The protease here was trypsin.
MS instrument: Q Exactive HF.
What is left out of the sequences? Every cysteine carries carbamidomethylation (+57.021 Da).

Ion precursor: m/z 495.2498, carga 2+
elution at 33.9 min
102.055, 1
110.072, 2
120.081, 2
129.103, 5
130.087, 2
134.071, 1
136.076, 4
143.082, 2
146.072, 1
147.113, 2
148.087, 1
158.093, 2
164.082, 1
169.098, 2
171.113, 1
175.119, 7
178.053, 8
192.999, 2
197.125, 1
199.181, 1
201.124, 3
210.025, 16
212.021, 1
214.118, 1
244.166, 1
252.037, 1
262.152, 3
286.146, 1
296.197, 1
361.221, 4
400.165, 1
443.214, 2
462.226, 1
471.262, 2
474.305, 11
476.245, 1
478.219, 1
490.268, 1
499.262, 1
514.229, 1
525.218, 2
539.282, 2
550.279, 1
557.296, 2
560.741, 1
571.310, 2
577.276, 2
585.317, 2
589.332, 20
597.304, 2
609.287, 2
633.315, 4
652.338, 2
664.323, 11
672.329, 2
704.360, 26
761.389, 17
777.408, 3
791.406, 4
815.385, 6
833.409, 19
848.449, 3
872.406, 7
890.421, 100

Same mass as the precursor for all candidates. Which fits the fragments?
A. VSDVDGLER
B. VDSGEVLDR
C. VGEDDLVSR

C, peptide VGEDDLVSR.

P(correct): 0.99
Fragment assignments: y8 890.421, y6 704.360, y5 589.332, y7 833.409, y4 474.305, y1 175.119, y8-H2O 872.406, b8 815.385, a2 129.103, y3 361.221, y2 262.152, y1-NH3 158.093, internal DDLV 443.214, E immonium 102.055